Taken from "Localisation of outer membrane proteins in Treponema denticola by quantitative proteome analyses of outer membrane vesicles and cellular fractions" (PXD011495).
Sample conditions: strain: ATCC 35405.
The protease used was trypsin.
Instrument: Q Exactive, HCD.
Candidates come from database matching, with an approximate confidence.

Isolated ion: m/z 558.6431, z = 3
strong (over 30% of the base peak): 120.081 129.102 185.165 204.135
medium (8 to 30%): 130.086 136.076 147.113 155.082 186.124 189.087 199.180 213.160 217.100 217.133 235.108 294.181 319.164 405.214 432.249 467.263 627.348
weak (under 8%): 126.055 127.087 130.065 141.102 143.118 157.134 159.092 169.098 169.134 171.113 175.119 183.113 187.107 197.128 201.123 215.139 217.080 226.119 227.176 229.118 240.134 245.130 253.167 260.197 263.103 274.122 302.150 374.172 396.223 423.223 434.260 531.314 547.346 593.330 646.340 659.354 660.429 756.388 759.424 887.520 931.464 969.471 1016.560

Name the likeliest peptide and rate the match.
VIGSGPFEKLDVLDGK
Assignment confidence: 0.99

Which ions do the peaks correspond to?
120.081 (imm. F); 127.087 (int. GP-CO); 129.102 (y_1-H2O); 130.086 (y_1-NH3); 143.118 (int. IG-CO); 147.113 (y_1); 155.082 (int. GP); 171.113 (int. IG); 185.165 (a_2); 186.124 (y_2-H2O); 187.107 (y_2-NH3); 201.123 (int. LD-CO); 204.135 (y_2); 213.160 (b_2); 217.133 (int. PF-CO); 229.118 (int. LD); 245.130 (int. PF); 302.150 (int. GPF); 319.164 (y_3); 374.172 (int. PFE); 396.223 (b_5-H2O); 405.214 (int. FEK); 432.249 (y_4); 531.314 (y_5); 646.340 (y_6); 659.354 (y_12++); 759.424 (y_7); 887.520 (y_8); 1016.560 (y_9)